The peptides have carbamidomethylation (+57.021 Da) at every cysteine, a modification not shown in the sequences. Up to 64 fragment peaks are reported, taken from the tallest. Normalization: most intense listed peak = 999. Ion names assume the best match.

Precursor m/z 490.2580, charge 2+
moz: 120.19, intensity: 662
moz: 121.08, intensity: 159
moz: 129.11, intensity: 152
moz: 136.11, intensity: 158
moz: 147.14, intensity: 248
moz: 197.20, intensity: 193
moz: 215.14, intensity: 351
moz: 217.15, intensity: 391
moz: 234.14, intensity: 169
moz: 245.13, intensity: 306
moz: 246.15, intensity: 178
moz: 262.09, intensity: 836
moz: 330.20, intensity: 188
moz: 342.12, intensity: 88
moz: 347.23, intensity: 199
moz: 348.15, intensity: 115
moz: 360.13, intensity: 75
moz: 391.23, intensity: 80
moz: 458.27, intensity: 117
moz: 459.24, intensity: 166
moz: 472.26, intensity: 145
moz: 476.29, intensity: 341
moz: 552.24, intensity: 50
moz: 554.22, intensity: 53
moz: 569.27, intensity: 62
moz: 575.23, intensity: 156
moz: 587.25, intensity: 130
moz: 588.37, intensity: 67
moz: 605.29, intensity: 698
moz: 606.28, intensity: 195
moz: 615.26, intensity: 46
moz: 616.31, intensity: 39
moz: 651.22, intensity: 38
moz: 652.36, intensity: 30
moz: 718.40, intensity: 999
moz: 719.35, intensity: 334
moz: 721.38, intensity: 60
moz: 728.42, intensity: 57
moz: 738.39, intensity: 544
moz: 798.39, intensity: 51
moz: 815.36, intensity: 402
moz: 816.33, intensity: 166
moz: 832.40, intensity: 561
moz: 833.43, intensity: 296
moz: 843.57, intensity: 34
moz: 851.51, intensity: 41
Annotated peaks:
ion	m/z
y6	718.40
b2	262.09
y5	605.29
y7	832.40
b7-H2O	815.36
y4	476.29
y6 iso1	719.35
b2-NH3	245.13
b7	833.43
y1	147.14
y3 or a3	347.23
y5 iso1	606.28
y3-NH3	330.20
y2	246.15
a2	234.14
y4-NH3	459.24
y1-H2O	129.11
y5-H2O	587.25
y4-H2O	458.27
b5-H2O	615.26
Peptide matches:
* FNIEETVK, 99%
Mods: none | Precursor mass error: -0.8 ppm | Cleavages seen: 6 of 7 | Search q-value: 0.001 | Order not fixed by the main ion series: E5-T6

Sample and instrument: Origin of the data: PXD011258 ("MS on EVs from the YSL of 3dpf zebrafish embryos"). Species sampled: Danio rerio. Experimental condition: material: extracellular vesicles. Cleavage enzyme: trypsin. Setup: LTQ Orbitrap, HCD. Fragments were measured at unit resolution, so match them within 0.5 m/z.